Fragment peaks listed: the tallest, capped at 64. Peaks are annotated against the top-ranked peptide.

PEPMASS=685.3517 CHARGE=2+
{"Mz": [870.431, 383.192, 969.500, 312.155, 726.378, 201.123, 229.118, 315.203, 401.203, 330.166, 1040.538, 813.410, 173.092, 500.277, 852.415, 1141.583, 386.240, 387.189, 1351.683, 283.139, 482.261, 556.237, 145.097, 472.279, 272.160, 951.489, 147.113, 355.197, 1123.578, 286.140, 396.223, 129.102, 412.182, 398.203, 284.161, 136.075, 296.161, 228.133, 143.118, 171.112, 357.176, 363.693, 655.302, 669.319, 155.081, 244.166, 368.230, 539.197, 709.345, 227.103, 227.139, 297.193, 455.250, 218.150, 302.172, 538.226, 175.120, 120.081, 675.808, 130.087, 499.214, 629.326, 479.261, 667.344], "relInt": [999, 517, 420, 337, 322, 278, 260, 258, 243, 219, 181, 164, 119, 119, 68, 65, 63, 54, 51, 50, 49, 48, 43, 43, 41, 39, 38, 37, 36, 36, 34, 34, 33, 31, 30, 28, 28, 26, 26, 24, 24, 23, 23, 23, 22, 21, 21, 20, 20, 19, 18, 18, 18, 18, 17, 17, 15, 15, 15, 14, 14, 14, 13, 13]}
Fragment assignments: 383.192 (b4-H2O), 969.500 (y10), 312.155 (b3-H2O), 726.378 (y7), 201.123 (a2), 229.118 (b2), 315.203 (y3), 401.203 (b4), 330.166 (b3), 1040.538 (y11), 813.410 (y8), 173.092 (internal-TA), 500.277 (b5), 852.415 (b9-H2O), 1141.583 (y12), 386.240 (y4), 283.139 (internal-NAP), 482.261 (b5-H2O), 145.097 (internal-TA-CO), 472.279 (a5), 272.160 (internal-TAV), 951.489 (y10-H2O), 147.113 (y1), 1123.578 (y12-H2O), 129.102 (y1-H2O), 412.182 (internal-PENA), 398.203 (y8-H2O^2), 228.133 (internal-AVG), 143.118 (internal-AV-CO), 171.112 (internal-AV), 363.693 (y7^2), 155.081 (internal-TA-H2O), 368.230 (y4-H2O), 709.345 (y7-NH3), 227.103 (internal-PE), 297.193 (y3-H2O), 218.150 (y2), 302.172 (a3), 130.087 (y1-NH3), 629.326 (y6)
Leading candidate: DLTAVGSPENAPAK
How sure: 0.99
Formula: C58H96N16O22 | Theoretical neutral mass: 1368.6885 Da | Measured neutral mass: 1368.689 Da | Residues whose order the peaks leave open: D1-L2, E9-N10

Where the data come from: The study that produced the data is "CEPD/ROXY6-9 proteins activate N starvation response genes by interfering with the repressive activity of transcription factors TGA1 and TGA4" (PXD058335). Material from Arabidopsis thaliana was analysed. Conditions of this sample: strain: Col-0; material: root; treatment: biotin 150 µM, 1 h; extract: streptavidin pull-down of biotinylated proteins. Digestion was done with trypsin. Instrument: Q Exactive HF. Where isotope peaks gave a fragment's charge, it was converted to its singly charged m/z.